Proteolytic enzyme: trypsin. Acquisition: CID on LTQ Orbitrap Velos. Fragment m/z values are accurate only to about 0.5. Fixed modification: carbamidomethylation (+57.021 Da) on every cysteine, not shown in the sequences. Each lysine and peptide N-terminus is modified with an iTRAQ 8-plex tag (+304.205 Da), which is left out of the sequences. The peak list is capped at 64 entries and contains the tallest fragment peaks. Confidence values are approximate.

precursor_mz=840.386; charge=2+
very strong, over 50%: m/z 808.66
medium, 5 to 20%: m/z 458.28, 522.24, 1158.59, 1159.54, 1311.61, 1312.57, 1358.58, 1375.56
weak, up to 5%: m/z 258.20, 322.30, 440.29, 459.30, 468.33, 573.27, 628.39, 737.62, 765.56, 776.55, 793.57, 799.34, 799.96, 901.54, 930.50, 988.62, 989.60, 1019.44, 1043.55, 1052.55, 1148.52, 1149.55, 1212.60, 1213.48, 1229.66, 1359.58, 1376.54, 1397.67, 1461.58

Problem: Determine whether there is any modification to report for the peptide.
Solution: Yes. To report: oxidation on M10.

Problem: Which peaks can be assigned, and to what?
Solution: y2 +M[Oxidation]R = 322.30; y4 +AE = 522.24; b1 +Y = 468.33; b2 +C = 628.39; b5 +SSQ = 930.50; b6 +I = 1043.55; b7 +D = 1158.59; b8 +A = 1229.66; b9 +E = 1358.58; a1 = 440.29; b7+i = 1159.54; b9+i = 1359.58

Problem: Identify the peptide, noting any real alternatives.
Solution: YCSSQIDAEM[Oxidation]R
Est. probability: 99%

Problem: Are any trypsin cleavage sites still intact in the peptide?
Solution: None.

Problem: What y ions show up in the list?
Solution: y2 and y4.

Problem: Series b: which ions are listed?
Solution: b1, b2, b5, b6, b7, b8 and b9.

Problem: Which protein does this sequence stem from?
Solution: Vitamin D-binding protein (Gc, P04276, Rattus norvegicus), residues 461 to 471.